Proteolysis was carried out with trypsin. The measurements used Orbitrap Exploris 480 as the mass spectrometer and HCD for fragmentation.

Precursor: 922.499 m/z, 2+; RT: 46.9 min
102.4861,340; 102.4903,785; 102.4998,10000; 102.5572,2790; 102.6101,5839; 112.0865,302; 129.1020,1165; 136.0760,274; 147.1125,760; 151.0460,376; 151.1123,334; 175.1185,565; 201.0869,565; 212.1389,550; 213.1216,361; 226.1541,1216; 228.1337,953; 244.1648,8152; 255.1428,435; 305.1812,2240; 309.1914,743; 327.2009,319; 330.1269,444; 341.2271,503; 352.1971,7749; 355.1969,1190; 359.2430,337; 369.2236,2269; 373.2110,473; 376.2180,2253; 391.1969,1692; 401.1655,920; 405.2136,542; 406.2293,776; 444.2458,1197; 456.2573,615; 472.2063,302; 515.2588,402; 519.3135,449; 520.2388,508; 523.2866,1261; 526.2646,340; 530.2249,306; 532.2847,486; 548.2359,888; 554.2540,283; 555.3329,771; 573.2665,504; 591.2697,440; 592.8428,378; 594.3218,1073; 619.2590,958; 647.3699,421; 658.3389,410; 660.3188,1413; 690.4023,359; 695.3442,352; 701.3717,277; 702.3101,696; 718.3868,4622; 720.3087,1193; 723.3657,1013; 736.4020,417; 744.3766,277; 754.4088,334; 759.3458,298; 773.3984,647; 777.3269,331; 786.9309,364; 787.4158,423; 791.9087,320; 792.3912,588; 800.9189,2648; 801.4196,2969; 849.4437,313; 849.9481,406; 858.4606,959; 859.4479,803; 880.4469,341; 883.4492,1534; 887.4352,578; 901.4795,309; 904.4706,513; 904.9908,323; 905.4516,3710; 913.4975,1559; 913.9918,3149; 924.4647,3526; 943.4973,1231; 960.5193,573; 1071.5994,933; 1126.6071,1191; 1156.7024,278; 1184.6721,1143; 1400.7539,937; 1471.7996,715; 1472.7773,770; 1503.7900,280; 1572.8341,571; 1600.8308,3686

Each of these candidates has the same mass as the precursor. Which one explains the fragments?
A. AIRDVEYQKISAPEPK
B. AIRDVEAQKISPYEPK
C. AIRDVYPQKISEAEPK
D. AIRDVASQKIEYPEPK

C
In terms of matched b and y ions, the counts are 12 for A, 13 for B, 21 for C and 12 for D.

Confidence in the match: 99%
Assigned peaks:
- y1+, 147.1125
- y2+, 244.1648
- y3+, 373.2110
- y4+, 444.2458
- y6+, 660.3188
- y7+, 773.3984
- y10+, 1126.6071
- b3+, 341.2271
- b4+, 456.2573
- b5+, 555.3329
- b6+, 718.3868
- b8+, 943.4973
- b9+, 1071.5994
- b10+, 1184.6721
- b10++, 592.8428
- b12+, 1400.7539
- b13+, 1471.7996
- b13++, 736.4020
- b14+, 1600.8308
- b14++, 800.9189
- b15++, 849.4437
- y1-H2O+, 129.1020
- y2-H2O+, 226.1541
- y3-H2O+, 355.1969
- b14-H2O++, 791.9087
- a14+, 1572.8341
- prec-H2O++, 913.4975
- prec-NH3++, 913.9918
- internal EAE, 330.1269
- Imm-R-NH3, 112.0865
- Imm-Y, 136.0760
- b14++ iso1, 801.4196
- b15++ iso1, 849.9481